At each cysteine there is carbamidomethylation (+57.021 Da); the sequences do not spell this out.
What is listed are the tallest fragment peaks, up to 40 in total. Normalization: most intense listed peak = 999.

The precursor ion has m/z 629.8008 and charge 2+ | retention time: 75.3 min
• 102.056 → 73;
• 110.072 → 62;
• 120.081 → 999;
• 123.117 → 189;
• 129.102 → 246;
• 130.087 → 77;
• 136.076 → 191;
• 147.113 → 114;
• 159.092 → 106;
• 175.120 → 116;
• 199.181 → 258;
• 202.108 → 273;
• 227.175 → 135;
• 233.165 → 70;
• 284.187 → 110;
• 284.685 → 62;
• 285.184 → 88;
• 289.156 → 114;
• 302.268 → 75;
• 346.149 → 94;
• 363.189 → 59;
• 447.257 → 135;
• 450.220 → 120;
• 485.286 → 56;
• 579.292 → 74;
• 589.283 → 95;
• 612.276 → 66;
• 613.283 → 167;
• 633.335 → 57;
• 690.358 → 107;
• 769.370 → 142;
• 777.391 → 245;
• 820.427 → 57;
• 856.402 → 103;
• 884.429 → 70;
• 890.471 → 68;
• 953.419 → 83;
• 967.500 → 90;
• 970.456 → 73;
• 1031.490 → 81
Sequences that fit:
* [+27.9949]-LFNSGVYSTDK (probable)
Modified residues: formylation on the N-terminus
Chemical formula: C56H83N13O20
Monoisotopic mass: 1257.5877 Da
Precursor error: -0.5 ppm
Bonds covered: 7 of 10
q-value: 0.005
Source protein: Imm downregulated 23 (Esi_0085_0010, D7G7Q2)
Residues: 113-123
Organism: Ectocarpus siliculosus
Order not fixed by the main ion series: L1-F2, G5-V6, T9-D10
Ion assignments: 120.081 (F immonium); 129.102 (y1-H2O); 130.087 (y1-NH3); 136.076 (Y immonium); 147.113 (y1); 289.156 (b2); 363.189 (y3); 450.220 (y4); 613.283 (y5); 769.370 (y7); 856.402 (y8); 953.419 (y9-NH3); 970.456 (y9)

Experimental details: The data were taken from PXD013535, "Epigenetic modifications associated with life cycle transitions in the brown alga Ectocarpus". The biological source of the sample is Ectocarpus siliculosus. The proteins were cleaved with trypsin. For these measurements the instrument was Q Exactive HF-X and fragmentation was done by HCD.